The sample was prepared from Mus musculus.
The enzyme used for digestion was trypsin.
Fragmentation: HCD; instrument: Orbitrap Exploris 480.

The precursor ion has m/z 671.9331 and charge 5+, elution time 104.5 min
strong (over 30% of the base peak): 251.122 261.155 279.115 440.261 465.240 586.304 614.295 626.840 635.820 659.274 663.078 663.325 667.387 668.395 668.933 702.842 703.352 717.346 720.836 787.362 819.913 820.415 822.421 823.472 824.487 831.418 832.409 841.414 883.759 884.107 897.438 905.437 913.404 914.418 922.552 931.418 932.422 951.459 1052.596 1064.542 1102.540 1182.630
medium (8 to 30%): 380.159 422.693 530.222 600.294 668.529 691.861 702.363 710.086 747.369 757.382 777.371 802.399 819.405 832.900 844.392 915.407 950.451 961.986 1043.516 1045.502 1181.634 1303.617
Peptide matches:
  DREEEKGIELAYLQQLHSQHEDWFINK (99%)
Formula: C149H223N41O48; Calculated monoisotopic mass: 3354.6269 Da; Mass error: +0.7 ppm; Cleavages seen: 17 of 26; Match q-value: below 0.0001; From protein: Deoxyguanosine kinase, mitochondrial (Dguok, Q9QX60); Position in protein: 207-233; Residues the ladder does not order: D1-E4, I8-E9, S18-H20, W23-I25, N26-K27
Explained peaks: 261.155 -> y2; 822.421 -> y6; 951.459 -> y7; 1303.617 -> y10; 720.836 -> y11²⁺; 777.371 -> y12²⁺; 841.414 -> y13²⁺; 905.437 -> y14²⁺; 961.986 -> y15²⁺; 1043.516 -> y16²⁺; 757.382 -> y18³⁺; 530.222 -> b4; 659.274 -> b5; 787.362 -> b6; 844.392 -> b7; 422.693 -> b7²⁺; 600.294 -> b10²⁺; 635.820 -> b11²⁺; 717.346 -> b12²⁺; 802.399 -> b20³⁺; 883.759 -> b22³⁺; 832.409 -> y13-H2O²⁺; 832.900 -> y13-NH3²⁺; 668.529 -> p-NH3⁵⁺